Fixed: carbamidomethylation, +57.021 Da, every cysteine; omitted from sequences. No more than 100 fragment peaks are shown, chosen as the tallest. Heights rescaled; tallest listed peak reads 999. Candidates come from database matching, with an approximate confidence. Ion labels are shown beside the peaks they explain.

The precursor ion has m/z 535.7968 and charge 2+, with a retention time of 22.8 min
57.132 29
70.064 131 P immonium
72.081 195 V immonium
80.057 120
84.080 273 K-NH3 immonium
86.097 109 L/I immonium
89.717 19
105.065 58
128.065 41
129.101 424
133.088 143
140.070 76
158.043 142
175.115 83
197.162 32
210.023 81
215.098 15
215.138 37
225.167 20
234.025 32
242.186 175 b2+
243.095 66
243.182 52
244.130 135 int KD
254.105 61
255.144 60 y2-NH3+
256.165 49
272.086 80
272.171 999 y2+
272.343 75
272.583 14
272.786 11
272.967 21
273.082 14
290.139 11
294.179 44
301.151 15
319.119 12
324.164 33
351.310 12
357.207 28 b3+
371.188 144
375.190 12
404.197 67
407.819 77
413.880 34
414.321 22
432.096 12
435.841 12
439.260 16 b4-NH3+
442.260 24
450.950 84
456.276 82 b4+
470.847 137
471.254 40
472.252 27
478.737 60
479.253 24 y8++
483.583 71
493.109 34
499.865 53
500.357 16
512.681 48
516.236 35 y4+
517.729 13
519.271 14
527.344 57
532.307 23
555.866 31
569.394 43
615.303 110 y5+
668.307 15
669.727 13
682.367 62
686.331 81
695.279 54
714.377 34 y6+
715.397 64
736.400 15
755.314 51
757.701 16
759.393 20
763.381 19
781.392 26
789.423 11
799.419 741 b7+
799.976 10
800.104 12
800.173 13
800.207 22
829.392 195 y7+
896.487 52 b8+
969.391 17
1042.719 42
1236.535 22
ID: IKDVVEDPR
Confidence in the match: very strong
PTMs: none; Chemical formula: C46H79N13O16; Calculated monoisotopic mass: 1069.5768 Da; Error: +2.1 ppm; Intensity explained: 48%; Bonds covered: 7 of 8; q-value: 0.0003; Precursor neutral mass: 1069.579 Da

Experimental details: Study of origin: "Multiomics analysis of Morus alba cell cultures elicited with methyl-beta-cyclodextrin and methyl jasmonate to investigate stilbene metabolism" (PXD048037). Species of origin: Morus alba. Conditions of this sample: material: suspension culture cells; extract: total protein, phenol extraction, tryptic digest. Digestion: trypsin. Run on 6550 iFunnel Q-TOF LC/MS, fragmented with CID.